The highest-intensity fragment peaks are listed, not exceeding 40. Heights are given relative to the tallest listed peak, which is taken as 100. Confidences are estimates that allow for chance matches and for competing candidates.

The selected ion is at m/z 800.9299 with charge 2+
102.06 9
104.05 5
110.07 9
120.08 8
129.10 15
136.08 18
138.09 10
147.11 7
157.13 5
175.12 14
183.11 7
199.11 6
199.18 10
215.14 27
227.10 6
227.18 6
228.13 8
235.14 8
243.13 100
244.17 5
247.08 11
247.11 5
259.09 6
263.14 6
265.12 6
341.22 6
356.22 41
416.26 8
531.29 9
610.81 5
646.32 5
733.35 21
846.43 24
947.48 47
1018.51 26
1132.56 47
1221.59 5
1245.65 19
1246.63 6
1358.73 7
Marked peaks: 175.12 [y1], 416.26 [y3], 531.29 [y4], 646.32 [y5], 733.35 [y6], 846.43 [y7], 947.48 [y8], 1018.51 [y9], 1132.56 [y10], 1245.65 [y11], 1358.73 [y12], 243.13 [b2], 356.22 [b3], 215.14 [a2], 199.18 [int. IL-CO], 227.18 [int. IL], 228.13 [int. LN], 341.22 [int. ILN], 102.06 [immonium E]
First choice: IEILNATLSDDQLR
Est. probability: 99%
Chemical formula: C68H117N19O25 | Monoisotopic mass: 1599.8468 Da | Error: -1.0 ppm | Backbone bonds with an ion: 11 of 13 | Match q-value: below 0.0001 | Source protein: UPF0738 protein YjbL (yjbL, O31610) | Organism: Bacillus subtilis | Precursor neutral mass: 1599.845 Da | Order not shown by the fragments: I1-E2, Q12-L13

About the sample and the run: The biological source of the sample is Bacillus subtilis subsp. subtilis str. 168. Experimental condition: strain: 168. Digestion enzyme: trypsin. The data come from Q Exactive.